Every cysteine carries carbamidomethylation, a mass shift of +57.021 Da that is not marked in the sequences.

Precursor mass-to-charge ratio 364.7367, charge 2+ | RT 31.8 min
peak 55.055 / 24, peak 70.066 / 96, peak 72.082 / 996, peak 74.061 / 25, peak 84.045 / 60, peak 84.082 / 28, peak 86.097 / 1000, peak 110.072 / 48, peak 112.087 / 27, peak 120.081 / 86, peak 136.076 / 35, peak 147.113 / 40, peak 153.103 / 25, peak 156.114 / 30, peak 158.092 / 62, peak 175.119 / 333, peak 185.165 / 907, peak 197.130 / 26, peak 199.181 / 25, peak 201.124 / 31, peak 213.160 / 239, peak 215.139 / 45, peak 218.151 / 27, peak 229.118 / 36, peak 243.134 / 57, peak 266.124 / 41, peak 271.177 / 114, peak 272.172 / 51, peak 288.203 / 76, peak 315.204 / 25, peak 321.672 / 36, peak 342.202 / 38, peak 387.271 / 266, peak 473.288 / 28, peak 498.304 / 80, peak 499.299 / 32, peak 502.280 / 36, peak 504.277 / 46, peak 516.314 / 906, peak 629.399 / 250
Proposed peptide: LVAAVAGK, probability 45%
Measured neutral mass: 727.459 Da
Explained peaks:
* 147.11 = y1+
* 516.31 = y6+
* 213.16 = b2+
* 185.17 = a2+
* 72.08 = Imm-V
* 84.08 = Imm-K-NH3
* 86.10 = Imm-L/I

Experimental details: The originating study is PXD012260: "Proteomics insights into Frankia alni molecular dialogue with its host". The analysed material came from Frankia alni ACN14a. Proteins were subjected to digestion with trypsin. Instrument used: Q Exactive.